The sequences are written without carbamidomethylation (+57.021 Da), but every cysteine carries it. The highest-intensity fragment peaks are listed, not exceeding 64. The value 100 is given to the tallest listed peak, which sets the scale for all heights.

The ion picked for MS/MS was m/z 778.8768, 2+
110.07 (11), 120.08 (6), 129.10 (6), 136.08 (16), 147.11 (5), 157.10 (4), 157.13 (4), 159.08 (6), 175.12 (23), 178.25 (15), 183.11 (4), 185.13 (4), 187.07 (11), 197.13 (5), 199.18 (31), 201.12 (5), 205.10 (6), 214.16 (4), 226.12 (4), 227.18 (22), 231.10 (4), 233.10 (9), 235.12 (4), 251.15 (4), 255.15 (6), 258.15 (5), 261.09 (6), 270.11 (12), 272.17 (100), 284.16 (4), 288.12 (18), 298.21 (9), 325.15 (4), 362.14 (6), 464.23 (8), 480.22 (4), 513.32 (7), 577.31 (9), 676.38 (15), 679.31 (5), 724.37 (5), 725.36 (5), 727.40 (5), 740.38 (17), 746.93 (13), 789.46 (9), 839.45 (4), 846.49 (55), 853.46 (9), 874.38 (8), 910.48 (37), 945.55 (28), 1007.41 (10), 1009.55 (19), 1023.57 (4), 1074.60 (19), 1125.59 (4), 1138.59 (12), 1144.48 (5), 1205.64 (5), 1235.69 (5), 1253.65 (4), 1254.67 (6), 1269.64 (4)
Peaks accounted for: 136.08 [immonium Y] | 159.08 [a2+] | 175.12 [y1+] | 187.07 [b2+] | 270.11 [b3-H2O+] | 288.12 [b3+] | 464.23 [y4+] | 577.31 [y5+] | 676.38 [y6-CH4SO+] | 740.38 [y6+] | 789.46 [y7-CH4SO+] | 846.49 [y8-CH4SO+] | 853.46 [y7+] | 910.48 [y8+] | 945.55 [y9-CH4SO+] | 1009.55 [y9+] | 1074.60 [y10-CH4SO+] | 1138.59 [y10+] | 1205.64 [y11-CH4SO+] | 1269.64 [y11+]
Rank 1: GETMEVGLYLAM[Oxidation]AR [secure]
Modifications: oxidation on M12 | Chemical formula: C66H109N17O22S2 | Theoretical neutral mass: 1555.7375 Da | Backbone bonds with an ion: 10 of 13

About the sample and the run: Origin (species): Moorella thermoacetica ATCC 39073. Experimental condition: strain: ATCC 39073. Protease for the digest: trypsin. The measurements used Orbitrap Fusion Lumos as the mass spectrometer and HCD for fragmentation.